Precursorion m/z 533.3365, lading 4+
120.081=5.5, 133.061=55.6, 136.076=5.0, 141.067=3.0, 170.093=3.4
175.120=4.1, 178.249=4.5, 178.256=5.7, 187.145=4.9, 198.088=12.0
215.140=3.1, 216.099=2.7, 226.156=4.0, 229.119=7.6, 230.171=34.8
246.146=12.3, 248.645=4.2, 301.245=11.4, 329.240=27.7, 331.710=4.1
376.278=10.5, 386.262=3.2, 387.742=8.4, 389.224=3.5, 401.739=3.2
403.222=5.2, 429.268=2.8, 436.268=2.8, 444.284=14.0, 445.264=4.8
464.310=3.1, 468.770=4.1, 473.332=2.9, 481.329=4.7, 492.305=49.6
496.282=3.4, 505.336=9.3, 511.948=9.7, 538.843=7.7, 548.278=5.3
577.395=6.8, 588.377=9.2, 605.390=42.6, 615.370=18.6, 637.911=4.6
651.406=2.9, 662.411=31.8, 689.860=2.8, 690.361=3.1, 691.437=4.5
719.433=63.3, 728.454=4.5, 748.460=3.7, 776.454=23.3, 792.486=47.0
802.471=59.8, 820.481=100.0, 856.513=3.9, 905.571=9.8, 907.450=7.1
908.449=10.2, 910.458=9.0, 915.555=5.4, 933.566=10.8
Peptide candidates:
* [TMT6plex]-TNLGIQVVDEVK[TMT6plex]K[TMT6plex] (highly likely)
PTMs: a TMT 6/10/11-plex tag on the N-terminus, a TMT 6/10/11-plex tag on K12 and a TMT 6/10/11-plex tag on K13
Formula: C87[13C]12H171N20[15N]3O27
Precursor error: +6.6 ppm
Matched intensity: 12%
Backbone bonds with an ion: 8 of 12
Protein's organism: Desulfitobacterium hafniense
Observed mass: 2129.317 Da
Peaks accounted for: 230.171 = tag ion | 615.370 = b4 | 376.278 = y1 | 588.377 = y6^2 | 538.843 = y5^2 | 445.264 = b2 | 481.329 = y4^2 | 637.911 = y7^2 | 728.454 = b5 | 856.513 = b6

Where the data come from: The sample comes from Desulfitobacterium hafniense DCB-2. Experimental condition: strain: DCB-2; material: cells; extract: OFF-Gel peptide fraction; fraction: 07. The protease here was trypsin. Instrument: Orbitrap Fusion Lumos; fragmentation: HCD.